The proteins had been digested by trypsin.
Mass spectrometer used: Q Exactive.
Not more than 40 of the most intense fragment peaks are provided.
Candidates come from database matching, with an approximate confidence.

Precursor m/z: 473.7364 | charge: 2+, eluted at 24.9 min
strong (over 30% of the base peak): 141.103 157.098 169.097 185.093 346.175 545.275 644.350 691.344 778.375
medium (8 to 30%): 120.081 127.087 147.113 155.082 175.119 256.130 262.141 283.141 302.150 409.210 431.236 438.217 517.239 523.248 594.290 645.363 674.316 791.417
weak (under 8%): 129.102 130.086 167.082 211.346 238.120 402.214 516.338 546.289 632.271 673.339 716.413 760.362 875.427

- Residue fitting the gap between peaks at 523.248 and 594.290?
  The step is 71.042; alanine (A) has residue mass 71.037 and matches it.

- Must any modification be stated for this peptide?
  No modifications to list.

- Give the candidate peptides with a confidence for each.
    APSPANFDK, probability 99%

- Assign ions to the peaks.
  120.08 Imm-F, 129.10 y1-H2O, 130.09 y1-NH3, 141.10 a2, 147.11 y1, 157.10 internal PS-CO, 167.08 internal PS-H2O, 169.10 b2, 185.09 internal PS, 238.12 b3-H2O, 256.13 b3, 262.14 y2, 283.14 internal PAN, 346.18 y6++, 409.21 y3, 438.22 y8++, 523.25 y4, 594.29 y5, 674.32 y6-NH3, 691.34 y6, 760.36 y7-H2O, 778.38 y7, 875.43 y8

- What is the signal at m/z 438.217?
  Peak m/z 438.217 -> y8++: the last 8 residues (PSPANFDK), charge 2+.

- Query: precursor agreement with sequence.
  Theoretical m/z 473.7351; mass error +2.8 ppm.

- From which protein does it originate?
  Pyruvate dehydrogenase E1 component subunit alpha (pdhA, Q57D10), residues 23 to 31.

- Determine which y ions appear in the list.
  y1, y2, y3, y4, y5, y6, y7 and y8.